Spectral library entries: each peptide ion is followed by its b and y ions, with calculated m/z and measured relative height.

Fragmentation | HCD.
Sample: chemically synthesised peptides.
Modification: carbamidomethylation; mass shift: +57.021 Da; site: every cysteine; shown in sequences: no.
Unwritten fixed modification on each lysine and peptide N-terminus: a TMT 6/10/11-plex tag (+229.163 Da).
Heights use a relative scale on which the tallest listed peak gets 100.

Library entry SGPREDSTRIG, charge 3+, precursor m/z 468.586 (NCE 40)
(189.123 12) (y2),
(314.192 22) (b4(2+)),
(317.202 19) (b1),
(345.224 7) (y3),
(374.224 100) (b2),
(378.714 7) (b5(2+)),
(436.227 68) (b6(2+)),
(446.272 13) (y4),
(479.743 19) (b7(2+)),
(515.767 8) (y9(2+)),
(530.267 18) (b8(2+)),
(533.304 60) (y5),
(544.278 8) (y10(2+)),
(648.331 25) (y6),
(777.374 18) (y7)

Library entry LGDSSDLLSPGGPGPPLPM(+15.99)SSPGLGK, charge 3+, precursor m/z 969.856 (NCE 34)
(343.254 25) (b1),
(376.276 47) (y1),
(400.276 6) (b2),
(433.297 34) (y2),
(515.303 34) (b3),
(546.381 9) (y3),
(559.807 16) (y9(2+)),
(602.335 9) (b4),
(603.403 12) (y4),
(689.367 6) (b5),
(700.456 100) (y5),
(713.402 31) (y12(2+)),
(787.488 19) (y6),
(790.439 6) (y14(2+)),
(804.394 88) (b6),
(874.520 28) (y7),
(895.987 6) (y17(2+)),
(917.478 56) (b7),
(1030.562 62) (b8),
(1117.594 62) (b9),
(1118.608 97) (y9),
(1271.668 12) (b11),
(1328.690 34) (b12),
(1425.742 9) (b13),
(1482.764 16) (b14)

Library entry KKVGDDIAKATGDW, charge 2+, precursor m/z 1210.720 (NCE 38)
(587.428 36) (b1),
(722.461 6) (b7(2+)),
(757.979 12) (b8(2+)),
(906.488 21) (y6),
(936.608 63) (b9(2+)),
(944.686 30) (b2),
(972.127 31) (b10(2+)),
(977.525 12) (y7),
(1022.650 10) (b11(2+)),
(1043.754 18) (b3),
(1051.161 7) (b12(2+)),
(1090.609 27) (y8),
(1108.675 100) (b13(2+)),
(1205.636 22) (y9),
(1215.803 53) (b5),
(1330.830 62) (b6),
(1377.685 8) (y11),
(1443.914 7) (b7),
(1476.753 4) (y12),
(1514.951 8) (b8)

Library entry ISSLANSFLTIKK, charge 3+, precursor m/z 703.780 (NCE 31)
(343.254 43) (b1),
(376.276 43) (y1),
(423.812 14) (y3(2+)),
(474.336 43) (y4(2+)),
(530.878 14) (y5(2+)),
(604.413 14) (y6(2+)),
(630.402 14) (b4),
(701.440 29) (b5),
(704.950 14) (y8(2+)),
(733.534 29) (y2),
(740.469 14) (y9(2+)),
(840.527 14) (y11(2+)),
(846.618 14) (y3),
(867.532 43) (b12(2+)),
(884.043 100) (y12(2+)),
(902.514 29) (b7),
(947.665 43) (y4),
(1049.583 14) (b8),
(1060.749 14) (y5),
(1162.667 14) (b9)

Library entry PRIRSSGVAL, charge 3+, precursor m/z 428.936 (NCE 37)
(132.102 73) (y1),
(203.139 28) (y2),
(242.166 4) (b2(2+)),
(376.758 5) (b4(2+)),
(463.790 15) (b6(2+)),
(479.793 2) (y9(2+)),
(492.301 100) (b7(2+)),
(541.835 53) (b8(2+)),
(577.354 14) (b9(2+)),
(596.408 1) (b3),
(983.595 4) (b7),
(1082.663 1) (b8)

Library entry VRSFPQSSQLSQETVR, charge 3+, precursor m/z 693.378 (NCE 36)
(175.119 75) (y1),
(243.174 13) (b2(2+)),
(274.187 26) (y2),
(286.690 15) (b3(2+)),
(329.239 6) (b1),
(360.224 13) (b4(2+)),
(375.235 26) (y3),
(408.750 21) (b5(2+)),
(472.779 44) (b6(2+)),
(504.278 17) (y4),
(516.295 26) (b7(2+)),
(559.811 34) (b8(2+)),
(623.841 87) (b9(2+)),
(632.336 22) (y5),
(680.383 47) (b10(2+)),
(719.368 100) (y6),
(723.899 27) (b11(2+)),
(787.928 23) (b12(2+)),
(832.452 71) (y7),
(852.449 23) (b13(2+)),
(875.448 5) (y15(2+)),
(902.973 16) (b14(2+)),
(944.552 13) (b6),
(952.507 20) (b15(2+)),
(960.511 89) (y8),
(1031.583 5) (b7),
(1047.543 40) (y9),
(1118.616 13) (b8),
(1134.575 51) (y10),
(1246.674 16) (b9),
(1262.634 14) (y11),
(1359.686 20) (y12),
(1506.755 9) (y13)

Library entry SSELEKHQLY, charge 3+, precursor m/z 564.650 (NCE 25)
(182.081 14) (y1),
(295.165 9) (y2),
(423.224 11) (y3),
(459.274 17) (y5(2+)),
(533.277 20) (b3),
(560.283 17) (y4),
(566.834 97) (b6(2+)),
(580.337 11) (y7(2+)),
(635.364 100) (b7(2+)),
(646.361 9) (b4),
(699.393 14) (b8(2+)),
(775.404 11) (b5)

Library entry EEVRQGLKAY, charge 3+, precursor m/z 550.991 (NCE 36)
(182.081 14) (y1),
(359.213 29) (b1),
(372.216 29) (b4(2+)),
(488.255 100) (b2),
(582.359 86) (y8(2+)),
(587.324 43) (b3),
(610.376 43) (y3),
(723.460 14) (y4),
(780.482 43) (y5),
(908.540 29) (y6)

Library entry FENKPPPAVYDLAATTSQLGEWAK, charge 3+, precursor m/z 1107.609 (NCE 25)
(376.276 52) (y1),
(447.313 33) (y2),
(633.392 43) (y3),
(719.927 10) (b9(2+)),
(762.435 14) (y4),
(801.458 19) (b10(2+)),
(819.456 100) (y5),
(858.972 43) (b11(2+)),
(915.514 48) (b12(2+)),
(932.540 48) (y6),
(951.032 71) (b13(2+)),
(977.582 14) (b4),
(986.551 90) (b14(2+)),
(1037.075 52) (b15(2+)),
(1060.599 38) (y7),
(1087.599 19) (b16(2+)),
(1131.115 19) (b17(2+)),
(1147.631 38) (y8),
(1172.623 19) (y20(2+)),
(1195.144 48) (b18(2+)),
(1248.679 29) (y9),
(1251.686 86) (b19(2+)),
(1280.197 19) (b20(2+)),
(1344.718 29) (b21(2+)),
(1349.726 33) (y10),
(1420.763 14) (y11),
(1437.758 24) (b22(2+)),
(1473.276 24) (b23(2+))

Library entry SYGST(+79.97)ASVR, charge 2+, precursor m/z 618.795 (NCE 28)
(175.119 54) (y1),
(274.187 20) (y2),
(317.202 12) (b1),
(361.219 25) (y3),
(432.257 100) (y4),
(480.266 7) (b2),
(537.287 3) (b3),
(624.319 7) (b4),
(757.324 4) (y7),
(805.333 6) (b5),
(876.370 4) (b6),
(920.387 4) (y8),
(963.402 4) (b7),
(1062.471 4) (b8)